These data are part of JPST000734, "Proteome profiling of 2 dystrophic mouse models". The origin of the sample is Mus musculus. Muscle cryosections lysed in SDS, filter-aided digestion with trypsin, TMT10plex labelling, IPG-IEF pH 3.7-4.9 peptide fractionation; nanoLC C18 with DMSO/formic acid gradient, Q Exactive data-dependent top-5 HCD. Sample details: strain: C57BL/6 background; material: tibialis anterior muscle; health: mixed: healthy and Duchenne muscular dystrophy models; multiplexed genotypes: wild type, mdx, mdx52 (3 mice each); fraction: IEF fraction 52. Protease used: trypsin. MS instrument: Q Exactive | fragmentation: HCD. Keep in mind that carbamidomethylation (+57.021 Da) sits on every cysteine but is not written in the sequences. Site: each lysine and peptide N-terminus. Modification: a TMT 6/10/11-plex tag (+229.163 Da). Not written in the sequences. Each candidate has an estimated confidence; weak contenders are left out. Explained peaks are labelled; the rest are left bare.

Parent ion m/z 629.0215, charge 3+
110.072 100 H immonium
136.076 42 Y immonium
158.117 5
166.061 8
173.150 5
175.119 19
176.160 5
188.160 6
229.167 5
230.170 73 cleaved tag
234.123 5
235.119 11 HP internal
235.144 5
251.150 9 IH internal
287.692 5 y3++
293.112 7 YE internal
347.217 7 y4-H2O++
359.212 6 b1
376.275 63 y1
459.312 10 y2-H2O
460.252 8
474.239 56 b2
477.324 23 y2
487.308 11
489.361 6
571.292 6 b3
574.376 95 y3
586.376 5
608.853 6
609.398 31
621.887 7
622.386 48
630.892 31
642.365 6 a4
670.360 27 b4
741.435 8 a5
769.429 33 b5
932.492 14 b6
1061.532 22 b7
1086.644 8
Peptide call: EDPVVYEIHPTK [0.99]
Modified residues: only the fixed ones
Chemical formula: C81[13C]8H139N17[15N]2O25
Calculated monoisotopic mass: 1884.0399 Da
Error: +1.5 ppm
Cleavages seen: 10 of 11
Residues the ladder does not order: I8-H9